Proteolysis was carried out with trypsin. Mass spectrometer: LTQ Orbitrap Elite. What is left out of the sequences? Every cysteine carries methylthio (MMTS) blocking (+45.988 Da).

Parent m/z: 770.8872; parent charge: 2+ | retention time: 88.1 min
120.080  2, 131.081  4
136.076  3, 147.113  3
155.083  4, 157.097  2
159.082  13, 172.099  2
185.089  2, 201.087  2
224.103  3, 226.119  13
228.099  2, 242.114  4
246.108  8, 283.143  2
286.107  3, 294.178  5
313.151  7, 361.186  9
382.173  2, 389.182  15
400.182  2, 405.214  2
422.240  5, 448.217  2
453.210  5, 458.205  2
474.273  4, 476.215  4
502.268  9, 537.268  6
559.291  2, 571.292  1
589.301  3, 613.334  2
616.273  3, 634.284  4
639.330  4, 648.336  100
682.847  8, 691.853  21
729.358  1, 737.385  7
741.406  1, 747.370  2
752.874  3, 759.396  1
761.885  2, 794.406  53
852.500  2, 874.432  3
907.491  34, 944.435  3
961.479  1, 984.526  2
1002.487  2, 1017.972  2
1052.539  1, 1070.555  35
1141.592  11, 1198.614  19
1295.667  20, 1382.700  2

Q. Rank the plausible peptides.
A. SASPGAYIGSIDQFK
Assignment confidence: very strong

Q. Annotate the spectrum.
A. imm F 120.080; a2 131.081; imm Y 136.076; y1 147.113; int PG 155.083; int SPG-H2O 224.103; int PGA 226.119; b3-H2O 228.099; int SPG 242.114; b3 246.108; y2 294.178; int ASPG 313.151; b5-H2O 382.173; int PGAY 389.182; b5 400.182; y3-NH3 405.214; y3 422.240; b6-H2O 453.210; int PGAYI 502.268; y4 537.268; int PGAYIG 559.291; b7-H2O 616.273; b7 634.284; y12-H2O(2+) 639.330; y12(2+) 648.336; y13-H2O(2+) 682.847; y13(2+) 691.853; b8-H2O 729.358; y6 737.385; b8 747.370; precursor-H2O(2+) 761.885; y7 794.406; y8 907.491; y9-H2O 1052.539; y9 1070.555; y10 1141.592; y11 1198.614; y12 1295.667; y13 1382.700

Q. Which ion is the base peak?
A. The signal at m/z 648.336 is annotated y12(2+): the last 12 residues (PGAYIGSIDQFK), charge 2+.